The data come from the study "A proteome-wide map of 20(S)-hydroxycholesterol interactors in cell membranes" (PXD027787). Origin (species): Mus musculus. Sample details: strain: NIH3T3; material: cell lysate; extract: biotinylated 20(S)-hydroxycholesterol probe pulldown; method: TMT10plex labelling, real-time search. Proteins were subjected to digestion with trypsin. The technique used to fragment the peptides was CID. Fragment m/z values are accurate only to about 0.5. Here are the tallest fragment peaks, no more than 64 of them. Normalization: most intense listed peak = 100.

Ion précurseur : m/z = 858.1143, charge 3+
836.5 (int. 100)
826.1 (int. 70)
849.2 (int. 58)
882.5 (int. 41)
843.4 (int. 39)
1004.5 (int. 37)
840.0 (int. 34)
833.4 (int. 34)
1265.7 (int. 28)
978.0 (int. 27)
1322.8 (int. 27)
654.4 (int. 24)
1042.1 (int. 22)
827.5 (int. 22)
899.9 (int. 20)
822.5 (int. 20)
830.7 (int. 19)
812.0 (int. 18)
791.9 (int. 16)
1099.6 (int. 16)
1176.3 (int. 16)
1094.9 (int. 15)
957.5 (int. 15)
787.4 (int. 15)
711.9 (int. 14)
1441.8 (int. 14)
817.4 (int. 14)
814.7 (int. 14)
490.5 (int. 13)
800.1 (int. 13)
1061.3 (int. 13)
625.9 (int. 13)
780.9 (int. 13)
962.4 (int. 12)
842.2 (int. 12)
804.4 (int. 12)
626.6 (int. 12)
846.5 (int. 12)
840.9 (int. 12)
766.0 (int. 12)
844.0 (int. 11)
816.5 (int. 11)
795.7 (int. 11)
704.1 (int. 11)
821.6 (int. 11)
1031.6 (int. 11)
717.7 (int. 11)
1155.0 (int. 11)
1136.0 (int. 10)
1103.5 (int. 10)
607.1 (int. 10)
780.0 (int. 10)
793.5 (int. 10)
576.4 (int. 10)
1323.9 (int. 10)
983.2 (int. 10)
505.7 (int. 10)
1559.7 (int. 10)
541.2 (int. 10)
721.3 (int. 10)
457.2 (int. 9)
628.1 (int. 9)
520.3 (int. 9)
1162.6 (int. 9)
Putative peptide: (+229.16)-GAPGPDGNNGAQGPPGPQGVQGGK(+229.16) (tentative)
Precursor neutral mass: 2571.321 Da
Fragment annotation:
836.5 (int. 100) (unknown)
826.1 (int. 70) (unknown)
849.2 (int. 58) (unknown)
882.5 (int. 41) (unknown)
843.4 (int. 39) (unknown)
1004.5 (int. 37) (unknown)
840.0 (int. 34) (unknown)
833.4 (int. 34) (unknown)
1265.7 (int. 28) (b12)
978.0 (int. 27) (b20²⁺)
1322.8 (int. 27) (unknown)
654.4 (int. 24) (y12²⁺)
1042.1 (int. 22) (b21²⁺)
827.5 (int. 22) (unknown)
899.9 (int. 20) (b18²⁺)
822.5 (int. 20) (unknown)
830.7 (int. 19) (unknown)
812.0 (int. 18) (unknown)
791.9 (int. 16) (unknown)
1099.6 (int. 16) (unknown)
1176.3 (int. 16) (unknown)
1094.9 (int. 15) (unknown)
957.5 (int. 15) (unknown)
787.4 (int. 15) (b16²⁺)
711.9 (int. 14) (unknown)
1441.8 (int. 14) (unknown)
817.4 (int. 14) (unknown)
814.7 (int. 14) (unknown)
490.5 (int. 13) (y3)
800.1 (int. 13) (unknown)
1061.3 (int. 13) (unknown)
625.9 (int. 13) (y11²⁺)
780.9 (int. 13) (unknown)
962.4 (int. 12) (unknown)
842.2 (int. 12) (unknown)
804.4 (int. 12) (unknown)
626.6 (int. 12) (unknown)
846.5 (int. 12) (unknown)
840.9 (int. 12) (unknown)
766.0 (int. 12) (unknown)
844.0 (int. 11) (unknown)
816.5 (int. 11) (unknown)
795.7 (int. 11) (unknown)
704.1 (int. 11) (unknown)
821.6 (int. 11) (unknown)
1031.6 (int. 11) (unknown)
717.7 (int. 11) (unknown)
1155.0 (int. 11) (unknown)
1136.0 (int. 10) (unknown)
1103.5 (int. 10) (unknown)
607.1 (int. 10) (unknown)
780.0 (int. 10) (unknown)
793.5 (int. 10) (unknown)
576.4 (int. 10) (unknown)
1323.9 (int. 10) (unknown)
983.2 (int. 10) (unknown)
505.7 (int. 10) (unknown)
1559.7 (int. 10) (unknown)
541.2 (int. 10) (unknown)
721.3 (int. 10) (unknown)
457.2 (int. 9) (unknown)
628.1 (int. 9) (unknown)
520.3 (int. 9) (unknown)
1162.6 (int. 9) (unknown)